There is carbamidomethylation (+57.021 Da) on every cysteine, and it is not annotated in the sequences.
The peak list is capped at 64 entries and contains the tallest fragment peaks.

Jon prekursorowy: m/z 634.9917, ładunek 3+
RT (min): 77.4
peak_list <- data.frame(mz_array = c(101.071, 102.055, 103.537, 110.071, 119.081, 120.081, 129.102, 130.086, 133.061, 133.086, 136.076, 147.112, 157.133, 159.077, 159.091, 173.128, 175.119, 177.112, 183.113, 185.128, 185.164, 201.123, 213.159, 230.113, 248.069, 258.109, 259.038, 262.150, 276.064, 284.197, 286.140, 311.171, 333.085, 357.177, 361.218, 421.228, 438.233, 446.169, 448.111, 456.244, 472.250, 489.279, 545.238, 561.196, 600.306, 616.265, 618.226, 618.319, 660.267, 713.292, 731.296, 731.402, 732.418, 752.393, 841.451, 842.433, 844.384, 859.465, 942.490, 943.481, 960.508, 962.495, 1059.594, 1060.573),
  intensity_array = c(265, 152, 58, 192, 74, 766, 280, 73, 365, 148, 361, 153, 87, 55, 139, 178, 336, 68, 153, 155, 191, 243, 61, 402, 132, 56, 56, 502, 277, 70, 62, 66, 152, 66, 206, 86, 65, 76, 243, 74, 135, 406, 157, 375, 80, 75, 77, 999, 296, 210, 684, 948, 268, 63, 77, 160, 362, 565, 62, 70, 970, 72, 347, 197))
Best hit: DCGDLVAIVTQLEQVSR, probability 99%
Molecular formula: C79H135N23O29S
Monoisotopic mass: 1901.9517 Da
Precursor error: +0.8 ppm
Bonds covered: 15 of 16
Taxon: Homo sapiens
Residues whose order the peaks leave open: D1-C2
Peak identities: [(618.319, "y5"), (960.508, "y8"), (731.402, "y6"), (731.296, "b7"), (859.465, "y7"), (262.150, "y2"), (489.279, "y4"), (230.113, "int. TQ"), (561.196, "b5"), (844.384, "b8"), (175.119, "y1"), (660.267, "b6"), (276.064, "b2"), (101.071, "Q immonium"), (201.123, "int. VT"), (448.111, "b4"), (713.292, "b7-H2O"), (361.218, "y3"), (185.164, "int. LV-CO"), (173.128, "int. VT-CO"), (842.433, "y7-NH3"), (185.128, "int. AI"), (183.113, "int. VT-H2O"), (333.085, "b3"), (102.055, "E immonium"), (472.250, "y4-NH3"), (248.069, "a2"), (157.133, "int. AI-CO"), (421.228, "y7-H2O++"), (600.306, "y5-H2O"), (841.451, "y7-H2O"), (446.169, "int. CGDL"), (284.197, "int. LVA"), (943.481, "y8-NH3"), (357.177, "int. EQV"), (286.140, "int. GDL"), (942.490, "y8-H2O"), (213.159, "int. LV"), (258.109, "int. EQ")]

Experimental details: The origin of the sample is Homo sapiens. Recorded for this sample: material: ejaculated spermatozoa. Proteolysis: trypsin. Fragmentation was carried out by HCD.